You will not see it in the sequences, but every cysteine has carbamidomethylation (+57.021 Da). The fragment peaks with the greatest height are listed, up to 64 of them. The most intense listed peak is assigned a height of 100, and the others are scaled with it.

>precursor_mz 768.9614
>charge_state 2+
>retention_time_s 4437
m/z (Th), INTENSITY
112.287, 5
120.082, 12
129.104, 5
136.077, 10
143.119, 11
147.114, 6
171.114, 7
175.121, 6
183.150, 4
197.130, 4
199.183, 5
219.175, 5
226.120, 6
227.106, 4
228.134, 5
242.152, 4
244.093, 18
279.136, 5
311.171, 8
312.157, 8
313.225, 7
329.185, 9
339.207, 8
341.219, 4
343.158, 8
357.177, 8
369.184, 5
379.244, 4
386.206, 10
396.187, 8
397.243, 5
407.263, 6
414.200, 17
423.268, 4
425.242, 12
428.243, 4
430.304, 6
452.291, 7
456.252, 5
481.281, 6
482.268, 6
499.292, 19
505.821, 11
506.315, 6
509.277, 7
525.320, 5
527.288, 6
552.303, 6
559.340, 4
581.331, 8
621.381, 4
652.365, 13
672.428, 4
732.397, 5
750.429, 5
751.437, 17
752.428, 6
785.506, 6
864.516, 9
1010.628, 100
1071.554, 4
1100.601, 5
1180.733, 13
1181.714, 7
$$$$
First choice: ADGLGIPQLLEAVLK (prob. 0.99)
Modified residues: none | Chemical formula: C70H121N17O21 | Calculated monoisotopic mass: 1535.8923 Da | Cleavages seen: 9 of 14 | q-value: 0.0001 | Protein: Fucose mutarotase (FUOM, A2VDF0) | Residues: 50-64 | Protein's organism: Homo sapiens | Residues whose order the peaks leave open: A1-G3, P7-Q8, A12-L14
Fragment annotation:
- 129.104: y1-H2O
- 147.114: y1
- 228.134: GLG internal
- 244.093: b3
- 329.185: a4
- 339.207: IPQ internal
- 341.219: GLGI internal
- 357.177: b4
- 386.206: a5
- 396.187: b5-H2O
- 414.200: b5
- 430.304: y4
- 452.291: IPQL internal
- 499.292: a6
- 505.821: y9 2+
- 509.277: b6-H2O
- 527.288: b6
- 559.340: y5
- 581.331: PQLLE internal
- 652.365: PQLLEA internal
- 672.428: y6
- 785.506: y7
- 1010.628: y9
- 1180.733: y11

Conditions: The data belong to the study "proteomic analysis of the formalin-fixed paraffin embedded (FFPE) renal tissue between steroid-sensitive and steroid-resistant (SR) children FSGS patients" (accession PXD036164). Derived from Homo sapiens. Sample conditions: material: kidney biopsy, formalin-fixed paraffin-embedded; clinical group: focal segmental glomerulosclerosis (children). Enzyme: trypsin. MS2 spectra: HCD, acquired on Q Exactive HF.